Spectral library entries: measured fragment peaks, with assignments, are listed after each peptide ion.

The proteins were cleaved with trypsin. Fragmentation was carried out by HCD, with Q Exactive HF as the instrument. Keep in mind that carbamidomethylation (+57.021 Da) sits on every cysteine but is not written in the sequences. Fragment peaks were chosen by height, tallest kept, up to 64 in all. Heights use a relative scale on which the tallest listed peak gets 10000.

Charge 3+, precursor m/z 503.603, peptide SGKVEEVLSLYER
<peaks>
m_z 102.055, I 438, ann E immonium
m_z 110.071, I 732
m_z 115.086, I 536
m_z 120.080, I 2358
m_z 129.102, I 2805
m_z 130.064, I 999
m_z 130.086, I 833
m_z 133.085, I 790
m_z 136.075, I 3240, ann Y immonium
m_z 143.117, I 876
m_z 147.112, I 928
m_z 149.044, I 487
m_z 158.091, I 596, ann y1-NH3
m_z 159.091, I 1403
m_z 171.112, I 331
m_z 173.128, I 2749, ann internal-LS-CO
m_z 175.118, I 3232, ann y1
m_z 183.076, I 375
m_z 183.112, I 356, ann internal-LS-H2O
m_z 183.148, I 1115
m_z 201.122, I 1398, ann internal-LS
m_z 219.147, I 550
m_z 223.106, I 883
m_z 224.546, I 604
m_z 229.117, I 470, ann internal-VE
m_z 244.164, I 586
m_z 265.116, I 327
m_z 269.123, I 334
m_z 273.154, I 566, ann b3
m_z 276.166, I 435
m_z 287.134, I 622, ann y2-NH3
m_z 299.060, I 621
m_z 304.160, I 783, ann y2
m_z 354.211, I 458, ann b4-H2O
m_z 358.159, I 766, ann internal-VEE
m_z 372.222, I 1205, ann b4
m_z 401.390, I 313
m_z 414.270, I 370
m_z 450.197, I 560, ann y3-NH3
m_z 454.152, I 366
m_z 467.222, I 5269, ann y3
m_z 483.252, I 424, ann b5-H2O
m_z 501.264, I 1137, ann b5
m_z 511.322, I 1045
m_z 580.305, I 3396, ann y4
m_z 585.317, I 322
m_z 600.333, I 337
m_z 602.309, I 309, ann a6
m_z 612.295, I 766, ann b6-H2O
m_z 630.305, I 4253, ann b6
m_z 649.324, I 374, ann y5-H2O
m_z 666.346, I 324
m_z 667.337, I 10000, ann y5
m_z 676.362, I 401
m_z 695.345, I 605
m_z 701.379, I 384, ann a7
m_z 711.366, I 623, ann b7-H2O
m_z 729.373, I 3977, ann b7
m_z 750.397, I 311
m_z 756.386, I 362
m_z 762.408, I 757, ann y6-H2O
m_z 780.423, I 2112, ann y6
m_z 795.413, I 312
m_z 823.403, I 955
</peaks>
Assignment confidence: firm

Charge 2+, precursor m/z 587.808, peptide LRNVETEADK
<peaks>
m_z 102.055, I 1261, ann E immonium
m_z 129.102, I 7713, ann y1-H2O
m_z 130.081, I 539
m_z 130.086, I 7032, ann y1-NH3
m_z 147.113, I 10000, ann y1
m_z 186.124, I 801
m_z 187.108, I 2833
m_z 200.139, I 733
m_z 203.103, I 414, ann internal-ET-CO
m_z 204.134, I 1758
m_z 215.103, I 2493
m_z 224.175, I 965
m_z 226.119, I 1776
m_z 228.135, I 420
m_z 231.098, I 762, ann internal-ET
m_z 239.106, I 554
m_z 244.129, I 1146, ann y2-H2O
m_z 245.114, I 683, ann y2-NH3
m_z 253.166, I 1868, ann b2-NH3
m_z 260.198, I 2145
m_z 261.156, I 5088
m_z 262.140, I 6955, ann y2
m_z 270.193, I 579, ann b2
m_z 329.146, I 8652
m_z 329.218, I 460
m_z 333.177, I 4340, ann y3
m_z 343.160, I 530, ann internal-NVE
m_z 357.213, I 1078
m_z 367.209, I 507, ann b3-NH3
m_z 374.240, I 6941
m_z 384.237, I 613, ann b3
m_z 412.716, I 869, ann b7-H2O++
m_z 414.234, I 1024
m_z 442.229, I 1319
m_z 455.308, I 463, ann a4
m_z 462.218, I 629, ann y4
m_z 473.308, I 1653
m_z 483.303, I 813, ann b4
m_z 563.268, I 1355, ann y5
m_z 569.292, I 725
m_z 570.327, I 481
m_z 571.309, I 819
m_z 578.802, I 1141, ann parent-H2O++
m_z 579.301, I 1208, ann parent-H2O++ isotope
m_z 584.353, I 605, ann a5
m_z 612.346, I 3963, ann b5
m_z 685.398, I 511, ann a6
m_z 692.310, I 719, ann y6
m_z 695.384, I 1221, ann b6-H2O
m_z 713.393, I 2253, ann b6
m_z 732.371, I 430
m_z 798.410, I 831
m_z 814.440, I 2138, ann a7
m_z 824.421, I 670, ann b7-H2O
m_z 842.345, I 455
m_z 842.436, I 8038, ann b7
m_z 885.478, I 2281, ann a8
m_z 905.421, I 1035, ann y8
m_z 913.473, I 4502, ann b8
m_z 956.513, I 1093
m_z 1010.485, I 508, ann b9-H2O
m_z 1028.500, I 9125, ann b9
m_z 1045.526, I 561
m_z 1046.517, I 1637
</peaks>
Assignment confidence: firm

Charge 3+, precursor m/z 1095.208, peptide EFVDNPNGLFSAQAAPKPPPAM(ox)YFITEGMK
<peaks>
m_z 120.081, I 4673, ann F immonium
m_z 129.102, I 3074, ann y1-H2O
m_z 136.075, I 3604, ann Y immonium
m_z 147.112, I 1114, ann y1
m_z 169.097, I 1081, ann internal-AP
m_z 175.118, I 1070
m_z 199.071, I 1594
m_z 212.103, I 1107, ann internal-NP
m_z 215.102, I 2401, ann internal-VD
m_z 219.148, I 1071
m_z 226.154, I 5337, ann internal-PK
m_z 231.112, I 3103
m_z 239.105, I 1567
m_z 249.122, I 10000, ann a2
m_z 259.107, I 2324, ann b2-H2O
m_z 269.124, I 1302, ann internal-PNG
m_z 277.117, I 8804, ann b2
m_z 297.191, I 1154, ann internal-APK
m_z 329.111, I 1162
m_z 329.144, I 3145, ann internal-VDN
m_z 330.180, I 2006
m_z 335.173, I 2478, ann y3
m_z 337.186, I 1154
m_z 345.138, I 1154
m_z 358.174, I 2778, ann b3-H2O
m_z 362.169, I 1088, ann internal-FVD
m_z 376.185, I 1160, ann b3
m_z 427.196, I 1057
m_z 464.216, I 1192, ann y4
m_z 473.201, I 1710, ann b4-H2O
m_z 491.211, I 1361, ann b4
m_z 565.264, I 2617, ann y5
m_z 588.228, I 1048, ann b5-NH3
m_z 605.254, I 1650, ann b5
m_z 678.345, I 1063, ann y6
m_z 717.353, I 1112, ann y13-CH4SO++
m_z 749.356, I 8535, ann y13++
m_z 815.397, I 1034
m_z 856.340, I 1367, ann b8-NH3
m_z 861.933, I 2206, ann y15++
m_z 893.779, I 1356
m_z 897.445, I 1724, ann y16++
m_z 957.479, I 2427
m_z 988.479, I 1381, ann y8
m_z 1032.511, I 1405, ann y19++
m_z 1044.031, I 1895, ann y20-CH4SO++
m_z 1076.030, I 3513, ann y20++
m_z 1117.560, I 1516, ann y21-CH4SO++
m_z 1149.564, I 4097, ann y21++
m_z 1203.120, I 1539
m_z 1206.594, I 1356
m_z 1234.615, I 2893, ann y23++
m_z 1259.635, I 1077
m_z 1303.606, I 1429, ann y11
m_z 1308.168, I 2944, ann y25-CH4SO++
m_z 1331.643, I 1527, ann y25-NH3++
m_z 1340.164, I 7759, ann y25++
m_z 1422.697, I 1080, ann y27-CH4SO++
m_z 1433.709, I 3240, ann y13-CH4SO
m_z 1454.693, I 1838, ann y27++
m_z 1460.800, I 2300
m_z 1497.706, I 6230, ann y13
m_z 1658.845, I 2014, ann y15-CH4SO
m_z 1722.842, I 1735, ann y15
</peaks>
Assignment confidence: good

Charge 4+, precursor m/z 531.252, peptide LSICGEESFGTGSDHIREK
<peaks>
m_z 102.055, I 1472, ann E immonium
m_z 103.055, I 448
m_z 120.081, I 10000, ann F immonium
m_z 129.102, I 1893, ann y1-H2O
m_z 130.050, I 663
m_z 130.086, I 553, ann y1-NH3
m_z 131.082, I 606, ann internal-GT-CO
m_z 131.118, I 426
m_z 133.043, I 659, ann C(cam) immonium
m_z 136.076, I 1052
m_z 141.066, I 399, ann internal-GT-H2O
m_z 147.113, I 1092, ann y1
m_z 159.076, I 1113, ann internal-GT
m_z 173.128, I 1837, ann a2
m_z 175.119, I 809
m_z 183.149, I 2007
m_z 187.071, I 812, ann internal-GE
m_z 199.180, I 1089
m_z 201.123, I 1140, ann b2
m_z 207.113, I 2426, ann internal-SF-CO
m_z 211.144, I 481
m_z 218.060, I 651, ann internal-CG
m_z 227.175, I 510
m_z 235.108, I 491, ann internal-SF
m_z 241.082, I 400
m_z 274.122, I 403, ann internal-IC
m_z 296.197, I 474, ann b3-H2O
m_z 298.104, I 435, ann internal-GEE-H2O
m_z 302.123, I 483
m_z 315.203, I 555
m_z 316.114, I 412, ann internal-GEE
m_z 341.703, I 549, ann y5++
m_z 343.143, I 490
m_z 347.102, I 1093, ann internal-CGE
m_z 432.258, I 812, ann y3
m_z 471.243, I 1879, ann y8++
m_z 474.237, I 506, ann b4
m_z 476.144, I 587, ann internal-CGEE
m_z 477.225, I 505
m_z 521.767, I 1771, ann y9++
m_z 529.208, I 526
m_z 541.272, I 2302, ann y10-H2O++
m_z 545.340, I 699, ann y4
m_z 550.278, I 6128, ann y10++
m_z 614.808, I 451, ann y11-H2O++
m_z 615.308, I 619, ann y11-H2O++ isotope
m_z 623.812, I 1940, ann y11++
m_z 634.304, I 511
m_z 658.320, I 713, ann y12-H2O++
m_z 667.328, I 1478, ann y12++
m_z 679.308, I 438
m_z 682.399, I 1779, ann y5
m_z 690.847, I 536
m_z 691.349, I 815
m_z 722.842, I 581, ann y13-H2O++
m_z 731.848, I 422, ann y13++
m_z 747.890, I 481
m_z 771.397, I 842
m_z 791.409, I 450
m_z 797.426, I 552, ann y6
m_z 835.398, I 775
m_z 884.460, I 424, ann y7
m_z 941.479, I 1283, ann y8
m_z 1099.554, I 873, ann y10
</peaks>
Assignment confidence: firm

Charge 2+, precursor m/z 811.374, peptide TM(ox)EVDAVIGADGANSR
<peaks>
m_z 112.436, I 1265
m_z 124.326, I 1177
m_z 131.944, I 1449
m_z 143.118, I 1918
m_z 150.055, I 1503
m_z 157.097, I 1371
m_z 183.439, I 1197
m_z 196.983, I 1385
m_z 214.053, I 2483
m_z 217.724, I 1244
m_z 224.003, I 4050
m_z 249.090, I 5337, ann b2
m_z 284.195, I 1447, ann internal-AVI
m_z 302.121, I 3000
m_z 347.735, I 1360
m_z 378.131, I 6357, ann b3
m_z 387.308, I 1472
m_z 401.557, I 1597
m_z 401.595, I 1694
m_z 497.284, I 1250
m_z 504.251, I 5425, ann y5
m_z 526.223, I 1527
m_z 574.217, I 1785, ann b5-H2O
m_z 619.281, I 1433, ann y6
m_z 715.864, I 1802
m_z 740.810, I 2498
m_z 747.336, I 9917, ann y8
m_z 860.419, I 10000, ann y9
m_z 959.484, I 3809, ann y10
m_z 980.442, I 1393
m_z 1022.461, I 1553
m_z 1030.523, I 5244, ann y11
m_z 1137.493, I 2549
m_z 1145.548, I 6455, ann y12
m_z 1154.275, I 1428
m_z 1244.608, I 1553, ann y13
m_z 1245.606, I 2135, ann y13 isotope
m_z 1268.526, I 2107
m_z 1373.659, I 2561, ann y14
</peaks>
Assignment confidence: firm